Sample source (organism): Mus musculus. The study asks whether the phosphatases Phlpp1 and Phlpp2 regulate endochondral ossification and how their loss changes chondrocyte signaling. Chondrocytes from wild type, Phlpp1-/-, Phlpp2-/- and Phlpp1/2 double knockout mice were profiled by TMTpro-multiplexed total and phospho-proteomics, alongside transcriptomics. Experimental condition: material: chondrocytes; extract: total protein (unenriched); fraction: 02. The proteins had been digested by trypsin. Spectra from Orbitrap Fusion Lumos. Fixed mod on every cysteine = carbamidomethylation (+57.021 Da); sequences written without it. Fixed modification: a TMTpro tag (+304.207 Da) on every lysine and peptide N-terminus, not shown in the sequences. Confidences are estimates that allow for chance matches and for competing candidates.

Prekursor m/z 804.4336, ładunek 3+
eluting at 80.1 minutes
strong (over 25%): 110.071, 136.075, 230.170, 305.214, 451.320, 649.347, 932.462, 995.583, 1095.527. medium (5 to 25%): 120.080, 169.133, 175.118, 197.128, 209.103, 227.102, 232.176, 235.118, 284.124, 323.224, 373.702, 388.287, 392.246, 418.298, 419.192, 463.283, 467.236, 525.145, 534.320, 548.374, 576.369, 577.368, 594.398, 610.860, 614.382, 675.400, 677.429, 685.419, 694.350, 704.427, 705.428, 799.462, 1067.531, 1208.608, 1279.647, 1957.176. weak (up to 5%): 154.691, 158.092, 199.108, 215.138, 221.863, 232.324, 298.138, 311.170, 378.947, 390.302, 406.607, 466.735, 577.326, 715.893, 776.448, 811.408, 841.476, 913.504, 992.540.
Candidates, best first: {"SAADPEGYLAHPVNAYK": "secure, 99%"}
Modifications: only the fixed ones | Theoretical neutral mass: 2410.2778 Da | Mass error: +0.5 ppm | Share of listed intensity explained: 67% | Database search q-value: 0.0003 | Species: Mus musculus | Order taken from the database: P5-G7, P12-V13
Fragment annotation:
m/z 110.071: H immonium
m/z 136.075: Y immonium
m/z 169.133: int(PV-CO)
m/z 197.128: int(PV)
m/z 199.108: int(PE-CO)
m/z 209.103: int(AH)
m/z 227.102: int(PE)
m/z 235.118: int(HP)
m/z 284.124: int(ADP)
m/z 305.214: intact tag
m/z 311.170: int(PVN)
m/z 392.246: b1
m/z 451.320: y1
m/z 463.283: b2
m/z 534.320: b3
m/z 614.382: y2
m/z 649.347: b4
m/z 685.419: y3
m/z 799.462: y4
m/z 932.462: b7
m/z 995.583: y6
m/z 1067.531: a8
m/z 1095.527: b8
m/z 1208.608: b9
m/z 1279.647: b10